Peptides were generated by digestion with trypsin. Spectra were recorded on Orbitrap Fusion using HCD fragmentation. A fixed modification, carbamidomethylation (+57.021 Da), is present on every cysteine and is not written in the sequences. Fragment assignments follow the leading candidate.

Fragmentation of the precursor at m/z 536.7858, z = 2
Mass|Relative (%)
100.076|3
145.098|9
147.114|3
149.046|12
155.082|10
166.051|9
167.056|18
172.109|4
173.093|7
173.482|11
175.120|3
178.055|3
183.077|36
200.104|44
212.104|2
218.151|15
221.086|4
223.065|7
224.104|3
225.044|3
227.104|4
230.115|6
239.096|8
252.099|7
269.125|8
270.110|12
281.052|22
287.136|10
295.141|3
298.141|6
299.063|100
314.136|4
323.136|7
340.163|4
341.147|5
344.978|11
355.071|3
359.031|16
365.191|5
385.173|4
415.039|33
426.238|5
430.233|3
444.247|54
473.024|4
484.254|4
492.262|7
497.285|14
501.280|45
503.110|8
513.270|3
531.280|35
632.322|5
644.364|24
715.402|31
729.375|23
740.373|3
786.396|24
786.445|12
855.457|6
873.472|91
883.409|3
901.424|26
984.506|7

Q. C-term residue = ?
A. Lysine, K.

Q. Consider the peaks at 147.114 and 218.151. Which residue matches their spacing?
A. A difference of 71.037 is observed; it matches alanine (A), residue mass 71.037.

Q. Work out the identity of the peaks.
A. y1 +K = 147.114; y2 +A = 218.151; y4 +PE = 444.247; y5 +S = 531.280; y6 +L = 644.364; y7 +A = 715.402; y8 +A = 786.445; y9 +S = 873.472; b2 +AQ = 200.104; b3 +S = 287.136; y4-H2O = 426.238; y5-H2O = 513.270; y9-H2O = 855.457; y10-NH3 = 984.506; y10-H2O++ = 492.262; b2-NH3 = 183.077; b3-H2O = 269.125; b3-NH3 = 270.110; b4-H2O = 340.163; b4-NH3 = 341.147; a2 = 172.109; SAA-H2O internal = 212.104; PE internal = 227.104; SAA internal = 230.115; PEA internal = 298.141; SPE internal = 314.136; SPEA internal = 385.173

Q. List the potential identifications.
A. AQSAALSPEAK
Estimated confidence: secure

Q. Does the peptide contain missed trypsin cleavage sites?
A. No site was missed.

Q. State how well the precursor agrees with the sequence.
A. The calculated m/z equals 536.7853; accordingly, the error equals +0.9 ppm.

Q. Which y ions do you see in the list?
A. y1, y2, y4, y5, y6, y7, y8 and y9.